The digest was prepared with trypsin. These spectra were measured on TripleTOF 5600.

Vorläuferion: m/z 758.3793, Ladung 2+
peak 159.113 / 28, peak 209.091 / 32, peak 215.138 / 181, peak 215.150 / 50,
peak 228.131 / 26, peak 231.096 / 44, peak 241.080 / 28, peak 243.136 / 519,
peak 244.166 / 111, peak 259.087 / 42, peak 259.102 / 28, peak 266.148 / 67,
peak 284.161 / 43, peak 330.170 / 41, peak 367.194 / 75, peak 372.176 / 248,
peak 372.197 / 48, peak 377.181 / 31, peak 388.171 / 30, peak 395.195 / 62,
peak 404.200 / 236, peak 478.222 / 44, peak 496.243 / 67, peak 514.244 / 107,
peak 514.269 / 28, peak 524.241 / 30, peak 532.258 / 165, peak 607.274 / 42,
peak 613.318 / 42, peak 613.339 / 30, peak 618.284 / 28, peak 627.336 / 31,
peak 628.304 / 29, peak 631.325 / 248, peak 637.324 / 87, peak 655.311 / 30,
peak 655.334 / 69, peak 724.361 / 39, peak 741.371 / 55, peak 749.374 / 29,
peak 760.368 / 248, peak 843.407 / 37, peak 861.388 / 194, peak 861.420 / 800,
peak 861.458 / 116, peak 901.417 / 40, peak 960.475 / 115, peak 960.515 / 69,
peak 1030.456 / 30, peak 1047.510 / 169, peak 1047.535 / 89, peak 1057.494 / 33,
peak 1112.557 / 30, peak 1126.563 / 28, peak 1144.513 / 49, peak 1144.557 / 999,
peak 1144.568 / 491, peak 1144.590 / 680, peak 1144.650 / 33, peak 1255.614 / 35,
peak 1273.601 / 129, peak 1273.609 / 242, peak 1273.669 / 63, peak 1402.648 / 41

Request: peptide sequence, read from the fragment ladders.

The precursor has m/z 758.3793 and charge 2+, which gives a neutral mass of 1514.744 Da.

y ladder as read from the C-terminus, with water plus a proton (19.018) as the base:
y2 244.166: +225.148 = a gap, perhaps K + P
y3 404.200: +160.034 = C(+57.02)
y4 532.258: +128.058 = Q
y5 631.325: +99.067 = V
y6 760.368: +129.043 = E
y7 861.420: +101.052 = T
y8 960.475: +99.055 = V
y9 1047.510: +87.035 = S
y10 1144.568: +97.058 = P
y11 1273.609: +129.041 = E
y12 1402.648: +129.039 = E
Gap between the last y ion and the whole peptide (MH+): 113.10 = L/I

b ions, from the N-terminus, starting at a proton (1.007):
b2 243.136: +242.129 = a gap, perhaps E + L/I, or K + N
b3 372.176: +129.040 = E
b? 655.334: +283.158 = a stretch of undetermined residues
b? 1112.557: +457.223 = a stretch of undetermined residues
Last b ion to whole peptide (MH+, less water): 385.18 = a stretch of undetermined residues

Combined: LEEPSVTEVQC(+57.02)[225.148 Da]. These steps give only the mass of each gap. Leu and Ile weigh the same, so both are written L.

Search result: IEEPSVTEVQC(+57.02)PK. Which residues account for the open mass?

- PK: calculated 225.148, observed 225.148
The whole peptide comes to 1514.729 Da, against 1514.744 measured.

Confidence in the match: near certain
Explained peaks: y7 (861.420); b2 (243.136); y10 (1144.568); b3 (372.176); y5 (631.325); y6 (760.368); y11 (1273.609); y3 (404.200); a2 (215.138); y9 (1047.510); y4 (532.258); y8 (960.475); y2 (244.166); y4-18 (514.244); b6-18 (637.324); b6 (655.334); int(PSV-18) (266.148); int(TE) (231.096); int(PSV) (284.161); int(PSVTEV) (613.318); y12 (1402.648); y7-18 (843.407); y11-18 (1255.614); a6 (627.336); b10 (1112.557); y11-18(2+) (628.304); p-18(2+) (749.374); y10-18 (1126.563)